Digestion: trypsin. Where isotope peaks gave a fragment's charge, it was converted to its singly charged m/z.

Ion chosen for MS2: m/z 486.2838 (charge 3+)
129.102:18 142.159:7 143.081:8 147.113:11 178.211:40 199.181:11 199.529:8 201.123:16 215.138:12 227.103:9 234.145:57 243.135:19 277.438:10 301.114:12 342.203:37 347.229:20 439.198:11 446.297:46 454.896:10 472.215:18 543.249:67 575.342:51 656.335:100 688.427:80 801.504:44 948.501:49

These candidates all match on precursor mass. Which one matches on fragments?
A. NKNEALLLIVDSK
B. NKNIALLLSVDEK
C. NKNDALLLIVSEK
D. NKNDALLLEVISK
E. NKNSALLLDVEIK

The answer is D. Per candidate, the matched b and y ions number 2 for A, 1 for B, 7 for C, 10 for D and 1 for E.

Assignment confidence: 99%
Ion assignments: [(129.102, "y1-H2O"), (147.113, "y1"), (201.123, "int IS"), (215.138, "y4-NH3²⁺"), (234.145, "y2"), (243.135, "int LE"), (301.114, "int NDA"), (342.203, "int LEV"), (347.229, "y3"), (446.297, "y4"), (472.215, "b4"), (543.249, "b5"), (575.342, "y5"), (656.335, "b6"), (688.427, "y6"), (801.504, "y7")]